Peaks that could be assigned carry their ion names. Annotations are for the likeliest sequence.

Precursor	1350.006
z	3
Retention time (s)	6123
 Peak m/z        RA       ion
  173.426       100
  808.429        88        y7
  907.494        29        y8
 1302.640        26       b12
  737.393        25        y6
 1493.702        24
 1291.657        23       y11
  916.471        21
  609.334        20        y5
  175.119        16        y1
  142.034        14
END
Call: KQSVNISLSGC[Carbamidomethyl]QPAPEGYSPTLQWQQQQVAQFSTVR
Probability correct: 60%
Lower-ranked matches: none close
Observed mass: 4046.996 Da

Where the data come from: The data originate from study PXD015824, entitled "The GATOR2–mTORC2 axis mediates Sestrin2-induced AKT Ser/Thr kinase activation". The origin of the sample is Homo sapiens. Experimental condition: strain: HepG2; material: cell lysate; extract: anti-Flag pull-down; time: 24 h after adenovirus. Proteins were cut into peptides with trypsin. Acquired on Orbitrap Fusion with HCD.